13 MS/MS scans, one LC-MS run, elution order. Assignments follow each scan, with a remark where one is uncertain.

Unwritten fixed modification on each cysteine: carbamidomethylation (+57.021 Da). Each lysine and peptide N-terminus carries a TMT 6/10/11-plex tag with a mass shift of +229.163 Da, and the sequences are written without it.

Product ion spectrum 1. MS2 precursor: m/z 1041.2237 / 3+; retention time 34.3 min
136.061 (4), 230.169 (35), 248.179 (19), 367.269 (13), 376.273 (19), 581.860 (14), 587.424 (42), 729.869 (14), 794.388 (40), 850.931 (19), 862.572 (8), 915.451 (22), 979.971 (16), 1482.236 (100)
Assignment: KPEEEEEEELEETAQEKK picked at isotope +1
Probability correct: 95%
Formula: C123[13C]16H226N26[15N]4O49
Intensity explained: 66%
Fragment matches: b1 587.424, b9^2 794.388, intact tag 230.169, b11^2 915.451, b10^2 850.931, y1 376.273, b12^2 979.971, b8^2 729.869, y6^2 581.860, y2^2 367.269, y3 862.572

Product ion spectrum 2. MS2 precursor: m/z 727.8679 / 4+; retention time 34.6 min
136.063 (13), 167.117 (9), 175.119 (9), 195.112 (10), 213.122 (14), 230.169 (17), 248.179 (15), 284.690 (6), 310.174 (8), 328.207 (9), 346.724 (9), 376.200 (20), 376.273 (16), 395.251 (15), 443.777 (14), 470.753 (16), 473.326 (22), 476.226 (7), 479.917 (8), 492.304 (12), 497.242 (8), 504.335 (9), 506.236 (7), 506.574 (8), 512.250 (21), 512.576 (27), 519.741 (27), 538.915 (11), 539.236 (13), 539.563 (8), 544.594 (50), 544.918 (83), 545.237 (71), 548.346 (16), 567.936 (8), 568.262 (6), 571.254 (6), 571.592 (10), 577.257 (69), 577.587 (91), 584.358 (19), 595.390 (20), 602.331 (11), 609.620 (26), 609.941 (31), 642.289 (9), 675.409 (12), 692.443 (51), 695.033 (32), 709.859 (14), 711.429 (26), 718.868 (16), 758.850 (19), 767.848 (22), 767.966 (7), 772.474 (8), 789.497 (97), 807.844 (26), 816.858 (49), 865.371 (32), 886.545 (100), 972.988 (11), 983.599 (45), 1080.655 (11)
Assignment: RLS[Phospho]SS[Phospho]ESPQRDPPPPPPPPPLLR picked at isotope +2
Probability correct: 40%
Next best: RLS[Phospho]SSES[Phospho]PQRDPPPPPPPPPLLR picked at isotope +2 [30%]; RLSS[Phospho]S[Phospho]ESPQRDPPPPPPPPPLLR picked at isotope +2 [10%]; RLS[Phospho]S[Phospho]SESPQRDPPPPPPPPPLLR picked at isotope +2 [10%]
The site of the modification is ambiguous.
Fragment matches (top candidate): y8 886.545, y7 789.497, b12^3+i 577.587, b12^3 577.257, y6 692.443, b11^2 816.858, y9 983.599, b12^2 865.371, b7-H3PO4^2 519.741, b11-H2O^2 807.844, y5 595.390, intact tag 230.169, y7^2 395.251, y8^2 443.777, y6-NH3 675.409, y9^2 492.304, y10 1080.655, PP internal 195.112, b4-H3PO4^2 328.207, y6^2 346.724, y1 175.119, PP-CO internal 167.117, PQRD internal 497.242, y7-NH3 772.474, b6-H3PO4^2 476.226, b3-H3PO4^2 284.690, b8-H3PO4^2 568.262

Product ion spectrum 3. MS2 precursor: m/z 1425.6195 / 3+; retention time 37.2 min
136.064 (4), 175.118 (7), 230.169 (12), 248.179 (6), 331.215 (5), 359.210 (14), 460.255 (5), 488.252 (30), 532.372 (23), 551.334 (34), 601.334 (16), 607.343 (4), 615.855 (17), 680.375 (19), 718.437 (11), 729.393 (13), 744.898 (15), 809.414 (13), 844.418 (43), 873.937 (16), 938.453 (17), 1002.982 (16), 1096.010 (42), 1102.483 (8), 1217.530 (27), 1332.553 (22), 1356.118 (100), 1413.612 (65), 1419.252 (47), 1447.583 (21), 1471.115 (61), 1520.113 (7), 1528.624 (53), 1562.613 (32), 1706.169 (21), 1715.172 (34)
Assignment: EEIQDEEDDDDYVEEGEEEEEEEEGGLRGEKR picked at isotope +2
Probability correct: 99%
Formula: C168[13C]8H268N42[15N]2O79
Intensity explained: 65%
Fragment matches: y21^2 1356.118, b5 844.418, y17^2 1096.010, y8^2 551.334, b11 1562.613, b2 488.252, b8 1217.530, y2 532.372, b9 1332.553, b10 1447.583, y10^2 680.375, y9^2 615.855, y14^2 938.453, y15^2 1002.982, y13^2 873.937, b3 601.334, y11^2 744.898, b1 359.210, b4 729.393, y12^2 809.414, intact tag 230.169, y4 718.437, y1 175.118, y3^2 331.215, a2 460.255, y9-NH3^2 607.343

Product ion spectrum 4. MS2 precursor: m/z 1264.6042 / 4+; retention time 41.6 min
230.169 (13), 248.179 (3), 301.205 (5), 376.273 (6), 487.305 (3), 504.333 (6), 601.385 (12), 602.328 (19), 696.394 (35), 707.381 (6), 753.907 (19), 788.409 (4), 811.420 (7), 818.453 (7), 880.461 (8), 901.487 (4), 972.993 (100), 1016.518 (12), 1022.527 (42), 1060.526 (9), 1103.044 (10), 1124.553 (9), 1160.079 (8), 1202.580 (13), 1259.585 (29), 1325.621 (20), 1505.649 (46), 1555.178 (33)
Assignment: AVSDWIDEQEKGSSEQAESDNMDVPPEDDSKEGAGEQK picked at isotope +2
Probability correct: 90%
Next best: AVSDWIDEQEKGSSEQAESDN[Deamidated]MDVPPEDDSKEGAGEQK picked at isotope +1 [10%]
Deamidation and a 13C precursor both add about 1 Da.
Formula: C200[13C]16H338N50[15N]4O82S
Intensity explained: 71%
Fragment matches (top candidate): y14^2 972.993, y15^2 1022.527, y9^2 696.394, b20^2 1325.621, y10^2 753.907, b4 602.328, intact tag 230.169, y18^2 1202.580, b7 1016.518, b15^2 1060.526, b16^2 1124.553, b17^2 1160.079, b11^2 880.461, y11^2 811.420, y6 818.453, y1 376.273, y2 504.333, b1 301.205, b5 788.409, b6 901.487, b3 487.305

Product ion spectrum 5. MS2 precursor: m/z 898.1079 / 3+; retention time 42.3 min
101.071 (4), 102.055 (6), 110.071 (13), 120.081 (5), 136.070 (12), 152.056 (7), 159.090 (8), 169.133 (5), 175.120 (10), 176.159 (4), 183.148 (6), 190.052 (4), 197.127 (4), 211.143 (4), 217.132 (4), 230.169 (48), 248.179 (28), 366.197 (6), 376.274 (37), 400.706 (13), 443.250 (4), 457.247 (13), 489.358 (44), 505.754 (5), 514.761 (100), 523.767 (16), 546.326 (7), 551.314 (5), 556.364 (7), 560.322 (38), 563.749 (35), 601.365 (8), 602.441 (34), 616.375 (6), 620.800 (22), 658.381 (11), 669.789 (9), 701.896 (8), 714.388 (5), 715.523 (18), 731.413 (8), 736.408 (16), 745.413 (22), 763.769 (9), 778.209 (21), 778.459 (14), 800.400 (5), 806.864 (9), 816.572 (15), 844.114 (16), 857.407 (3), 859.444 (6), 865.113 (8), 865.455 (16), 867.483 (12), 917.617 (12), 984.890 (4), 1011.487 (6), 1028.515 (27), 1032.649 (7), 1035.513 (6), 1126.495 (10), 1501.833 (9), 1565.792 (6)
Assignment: ERSES[Phospho]LDPDSSM[Oxidation]DTTLILK picked at isotope +1
Probability correct: 98%
Formula: C104[13C]8H190N25[15N]2O44PS
Intensity explained: 54%
Fragment matches: b7-H3PO4^2 514.761, intact tag 230.169, y2 489.358, y1 376.274, b7^2 563.749, y3 602.441, b7-H3PO4 1028.515, b9-H3PO4^2 620.800, y4 715.523, y5 816.572, b5-H3PO4^2 400.706, b6-H3PO4^2 457.247, y6 917.617, b7 1126.495, b9^2 669.789, y12-CH4SO 1501.833, precursor-H3PO4^3 865.113, y7 1032.649, b4^2 366.197, E immonium 102.055, b5-H3PO4 800.400

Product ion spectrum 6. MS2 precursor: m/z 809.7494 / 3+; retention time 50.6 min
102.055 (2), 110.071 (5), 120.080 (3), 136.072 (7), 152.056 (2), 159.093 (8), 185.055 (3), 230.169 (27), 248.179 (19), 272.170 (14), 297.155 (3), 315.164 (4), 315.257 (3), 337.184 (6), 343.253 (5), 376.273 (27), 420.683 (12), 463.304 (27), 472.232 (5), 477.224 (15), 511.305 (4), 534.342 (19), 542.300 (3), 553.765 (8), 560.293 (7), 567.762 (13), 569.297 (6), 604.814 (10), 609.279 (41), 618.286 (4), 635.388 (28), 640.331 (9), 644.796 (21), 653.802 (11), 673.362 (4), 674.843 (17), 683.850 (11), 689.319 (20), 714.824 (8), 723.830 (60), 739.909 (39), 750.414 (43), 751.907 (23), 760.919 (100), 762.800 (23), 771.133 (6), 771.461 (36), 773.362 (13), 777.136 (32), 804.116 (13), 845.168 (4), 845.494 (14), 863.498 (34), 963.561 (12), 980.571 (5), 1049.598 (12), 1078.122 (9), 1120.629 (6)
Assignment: RS[Phospho]SMSLYTAASVIDTASK picked at isotope +1
Probability correct: 50%
Next best: RSS[Phospho]MSLYTAASVIDTASK picked at isotope +1 [45%]; RSSMS[Phospho]LYTAASVIDTASK picked at isotope +1 [5%]
The site of the modification is ambiguous.
Fragment matches (top candidate): b11-H2O^2 723.830, y5 750.414, b8-H2O^2 609.279, y6 863.498, y4 635.388, intact tag 230.169, y1 376.273, y2 463.304, b9-H2O^2 644.796, b10^2 689.319, y3 534.342, b6-H2O^2 477.224, y6-H2O 845.494, b7^2 567.762, b12-H2O^2 773.362, b5-H2O^2 420.683, y8 1049.598, b9^2 653.802, b11-H3PO4^2 683.850, b9-H3PO4^2 604.814, b10-H3PO4^2 640.331, y9 1120.629, b4-H3PO4^2 337.184, b8-H3PO4^2 569.297, b4-H3PO4 673.362, b8^2 618.286

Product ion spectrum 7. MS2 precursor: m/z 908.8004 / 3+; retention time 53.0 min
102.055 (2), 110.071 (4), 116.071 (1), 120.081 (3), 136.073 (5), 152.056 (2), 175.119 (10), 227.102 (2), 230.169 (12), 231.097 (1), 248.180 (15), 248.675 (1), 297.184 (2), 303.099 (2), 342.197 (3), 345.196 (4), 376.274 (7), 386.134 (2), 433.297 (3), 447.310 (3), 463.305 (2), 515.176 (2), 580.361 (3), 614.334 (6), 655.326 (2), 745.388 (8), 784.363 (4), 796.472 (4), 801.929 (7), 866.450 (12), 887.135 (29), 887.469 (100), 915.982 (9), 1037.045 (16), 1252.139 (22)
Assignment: DYFEQYGKIEVIEIM[Oxidation]TDR picked at isotope +1
Probability correct: 99%
Formula: C117[13C]8H193N25[15N]2O38S
Intensity explained: 72%
Fragment matches: precursor-CH4SO^3+i 887.469, precursor-CH4SO^3 887.135, b13^2 1037.045, intact tag 230.169, b10^2 866.450, y1 175.119, b11^2 915.982, b8^2 745.388, b9^2 801.929, Y immonium 136.073, b1 345.196, b4 784.363, F immonium 120.081, b3 655.326, E immonium 102.055

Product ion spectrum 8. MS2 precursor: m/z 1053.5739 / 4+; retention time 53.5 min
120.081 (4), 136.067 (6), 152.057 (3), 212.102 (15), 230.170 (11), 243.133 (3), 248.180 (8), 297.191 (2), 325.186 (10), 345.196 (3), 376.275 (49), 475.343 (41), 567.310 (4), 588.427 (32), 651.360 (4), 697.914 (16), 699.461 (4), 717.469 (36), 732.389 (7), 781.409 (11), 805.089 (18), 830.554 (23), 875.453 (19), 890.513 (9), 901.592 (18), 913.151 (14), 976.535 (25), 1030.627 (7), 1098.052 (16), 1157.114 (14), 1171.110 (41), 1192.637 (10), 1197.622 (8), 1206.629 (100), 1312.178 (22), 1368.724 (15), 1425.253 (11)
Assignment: DKYGKDATNVGDEGGFAPNILENSEALELVK picked at isotope +1
Probability correct: 80%
Next best: DKYGKDATNVGDEGGFAPN[Deamidated]ILENSEALELVK [10%]; DKYGKDATNVGDEGGFAPNILEN[Deamidated]SEALELVK [5%]
Deamidation and a 13C precursor both add about 1 Da.
Fragment matches (top candidate): y1 376.275, y2 475.343, y4 717.469, y3 588.427, b12^2 976.535, y5 830.554, b19^3 875.453, b17^3 805.089, y6 901.592, b6^2 697.914, PN internal 212.102, b20^3 913.151, b16^3 781.409, intact tag 230.170, PNI internal 325.186, b10^2 890.513, y7 1030.627, b15^3 732.389, F immonium 120.081, y4-H2O 699.461, b12^3 651.360, PNILE internal 567.310, LE internal 243.133, b1 345.196

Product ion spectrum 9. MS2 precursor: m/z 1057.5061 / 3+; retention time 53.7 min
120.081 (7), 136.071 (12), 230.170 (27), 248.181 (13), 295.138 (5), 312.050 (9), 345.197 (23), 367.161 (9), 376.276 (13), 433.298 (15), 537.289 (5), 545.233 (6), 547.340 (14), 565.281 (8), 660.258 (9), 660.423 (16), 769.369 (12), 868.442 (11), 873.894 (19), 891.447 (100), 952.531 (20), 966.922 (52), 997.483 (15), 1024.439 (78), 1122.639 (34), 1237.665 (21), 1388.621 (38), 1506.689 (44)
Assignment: N[Deamidated]GYGFVEFEDSRDADDAVYELNGK picked at isotope +1
Probability correct: 90%
Formula: C134[13C]8H207N31[15N]2O49
Intensity explained: 83%
Fragment matches: y14^2 891.447, b16^2 1024.439, b15^2 966.922, b10 1388.621, y8 1122.639, intact tag 230.170, b1 345.197, y9 1237.665, y6 952.531, b13^2 873.894, y4 660.423, y2 433.298, b7 997.483, y3 547.340, y1 376.276, b5 769.369, b6 868.442, b3 565.281, F immonium 120.081, a3 537.289

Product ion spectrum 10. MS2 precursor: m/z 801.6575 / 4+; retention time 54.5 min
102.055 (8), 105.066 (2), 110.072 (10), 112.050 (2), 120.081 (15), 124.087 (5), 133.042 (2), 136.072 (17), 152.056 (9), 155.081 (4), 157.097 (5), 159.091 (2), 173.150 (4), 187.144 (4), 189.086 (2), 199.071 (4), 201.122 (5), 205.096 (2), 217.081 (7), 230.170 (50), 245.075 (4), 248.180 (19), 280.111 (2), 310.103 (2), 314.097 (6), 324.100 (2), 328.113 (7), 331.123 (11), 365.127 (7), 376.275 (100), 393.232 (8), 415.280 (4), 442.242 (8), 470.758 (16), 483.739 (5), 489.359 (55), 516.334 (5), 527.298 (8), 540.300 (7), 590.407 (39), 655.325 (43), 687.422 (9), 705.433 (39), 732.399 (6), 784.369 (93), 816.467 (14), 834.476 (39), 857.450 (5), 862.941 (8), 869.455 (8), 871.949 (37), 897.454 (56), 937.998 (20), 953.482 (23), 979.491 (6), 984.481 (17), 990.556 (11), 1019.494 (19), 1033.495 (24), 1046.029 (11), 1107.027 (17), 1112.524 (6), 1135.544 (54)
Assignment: YFDEISQDTGKYCFGVEDTLK picked at isotope +1
Probability correct: 99%
Formula: C136[13C]12H223N28[15N]3O45S
Intensity explained: 83%
Fragment matches: y1 376.275, b4 784.369, b5 897.454, y2 489.359, b15^2 1135.544, intact tag 230.170, b3 655.325, y4 705.433, y5 834.476, y3 590.407, b11^2 871.949, b13^2 1033.495, b12^2 953.482, y12^2 937.998, b6 984.481, b14^2 1107.027, F immonium 120.081, y5-H2O 816.467, y7 990.556, y14^2 1046.029, SQD internal 331.123, y4-H2O 687.422, a5 869.455, b11-H2O^2 862.941, E immonium 102.055, b1 393.232, b2 540.300, DT internal 217.081, CFG internal 365.127, GV internal 157.097, TGK internal 516.334, IS internal 201.122, DE internal 245.075, DT-H2O internal 199.071, C(cam) immonium 133.042, YC internal 324.100, FG internal 205.096, DT-CO internal 189.086

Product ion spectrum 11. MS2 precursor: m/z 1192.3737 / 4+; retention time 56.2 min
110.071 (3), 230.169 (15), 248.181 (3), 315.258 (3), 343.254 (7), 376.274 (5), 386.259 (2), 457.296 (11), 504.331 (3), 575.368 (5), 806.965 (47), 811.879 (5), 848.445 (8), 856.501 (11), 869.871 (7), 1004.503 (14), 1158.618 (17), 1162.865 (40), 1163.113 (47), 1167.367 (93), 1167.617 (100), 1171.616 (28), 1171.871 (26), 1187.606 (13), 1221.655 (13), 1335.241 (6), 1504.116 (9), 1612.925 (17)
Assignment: INPYMSS[Phospho]PCHIEMILTEKEQIVPKPEEEVAQK picked at isotope +2
Probability correct: 70%
Next best: INPYMS[Phospho]SPCHIEMILTEKEQIVPKPEEEVAQK picked at isotope +2 [20%]
The site of the modification is ambiguous.
Fragment matches (top candidate): precursor-H3PO4^4+i 1167.617, precursor-H3PO4^4 1167.367, y10^2 806.965, y8 1158.618, y10 1612.925, intact tag 230.169, b7-H3PO4 1004.503, precursor-NH3^4 1187.606, b2 457.296, y11^2 856.501, b5 848.445, b12^2 869.871, b1 343.254, y3 575.368, y1 376.274, H immonium 110.071, a1 315.258, y2 504.331

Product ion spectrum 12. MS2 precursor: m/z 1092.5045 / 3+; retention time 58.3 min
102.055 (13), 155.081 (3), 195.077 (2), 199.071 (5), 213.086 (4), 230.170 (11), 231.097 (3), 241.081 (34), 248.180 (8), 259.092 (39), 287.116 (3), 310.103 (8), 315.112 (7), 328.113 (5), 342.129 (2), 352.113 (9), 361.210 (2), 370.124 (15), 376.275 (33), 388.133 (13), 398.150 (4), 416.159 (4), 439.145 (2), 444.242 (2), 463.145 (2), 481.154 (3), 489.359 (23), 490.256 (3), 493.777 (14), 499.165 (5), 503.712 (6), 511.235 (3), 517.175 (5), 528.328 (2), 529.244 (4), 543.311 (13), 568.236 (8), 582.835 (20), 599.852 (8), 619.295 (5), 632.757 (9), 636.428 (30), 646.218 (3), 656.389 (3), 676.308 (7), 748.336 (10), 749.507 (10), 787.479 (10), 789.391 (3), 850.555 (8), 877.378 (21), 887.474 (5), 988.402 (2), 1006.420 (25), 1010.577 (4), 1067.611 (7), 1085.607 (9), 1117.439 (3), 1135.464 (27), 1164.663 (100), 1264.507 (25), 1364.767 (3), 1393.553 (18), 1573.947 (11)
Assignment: MEEEEEEEEEEEESLPGCTLFIK picked at isotope +2
Probability correct: 99%
Formula: C133[13C]8H219N27[15N]2O55S2
Intensity explained: 75%
Fragment matches: y8 1164.663, EE internal 259.092, EE-H2O internal 241.081, y1 376.275, y3 636.428, b7 1135.464, b6 1006.420, b8 1264.507, y2 489.359, b5 877.378, y8^2 582.835, b9 1393.553, EEE-H2O internal 370.124, EEE internal 388.133, E immonium 102.055, intact tag 230.170, b4 748.336, y4 749.507, y5 850.555, PGC internal 315.112, y7 1067.611, PGCTLF internal 676.308, EEEE internal 517.175, b3 619.295, PGCTL internal 529.244, PGCT internal 416.159, EE-CO internal 231.097, y10 1364.767, b2 490.256, PG internal 155.081, b6-H2O 988.402, b1 361.210

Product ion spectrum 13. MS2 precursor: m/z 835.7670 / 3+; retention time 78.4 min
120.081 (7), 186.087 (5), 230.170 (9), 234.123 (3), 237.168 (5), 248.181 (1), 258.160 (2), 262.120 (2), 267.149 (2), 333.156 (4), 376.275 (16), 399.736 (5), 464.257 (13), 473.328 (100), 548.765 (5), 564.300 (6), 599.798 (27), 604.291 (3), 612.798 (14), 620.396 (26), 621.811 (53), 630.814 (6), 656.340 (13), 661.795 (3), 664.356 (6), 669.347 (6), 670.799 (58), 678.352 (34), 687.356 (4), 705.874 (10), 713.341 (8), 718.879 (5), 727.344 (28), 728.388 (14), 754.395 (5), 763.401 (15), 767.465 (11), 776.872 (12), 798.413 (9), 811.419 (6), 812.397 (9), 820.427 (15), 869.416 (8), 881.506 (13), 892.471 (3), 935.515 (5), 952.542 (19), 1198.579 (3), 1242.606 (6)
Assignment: ERITS[Phospho]EAEDLVANFFPK picked at isotope +1
Probability correct: 75%
Next best: ERIT[Phospho]SEAEDLVANFFPK picked at isotope +1 [25%]
The site of the modification is ambiguous.
Fragment matches (top candidate): y2 473.328, b9^2 670.799, b9-H3PO4^2 621.811, b10-H3PO4^2 678.352, b10^2 727.344, y3 620.396, y6 952.542, y1 376.275, b13-H3PO4^2 820.427, b12-H3PO4^2 763.401, b6-H3PO4^2 464.257, y5 881.506, b11^2 776.872, y4 767.465, intact tag 230.170, b12^2 812.397, b13^2 869.416, F immonium 120.081, b8-H3PO4^2 564.300, b9-H3PO4 1242.606, y6-NH3 935.515, b5-H3PO4^2 399.736, y2^2 237.168, AN internal 186.087, b7^2 548.765, ANF internal 333.156, b9-H2O^2 661.795, NF-CO internal 234.123, b2^2 258.160, NF internal 262.120

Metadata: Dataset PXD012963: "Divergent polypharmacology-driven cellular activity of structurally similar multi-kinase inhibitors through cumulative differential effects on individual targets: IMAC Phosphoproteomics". organism=Homo sapiens. The study compares two structurally related multi-kinase inhibitors, foretinib and cabozantinib, in lung cancer cells to explain their different anticancer activity. This dataset holds IMAC phosphoproteomics of H1155 cells treated with either drug or DMSO in duplicate, with all six samples combined in one TMT 6-plex pool and split into fractions. Sample conditions: strain: NCI-H1155; material: cells; health: lung cancer cell line; dose: 1 µM; time: 3 h; extract: IMAC phosphopeptide enrichment; tmt channels: DMSO vehicle, foretinib, cabozantinib (duplicates each). Digest: trypsin. Instrument for these spectra: Q Exactive.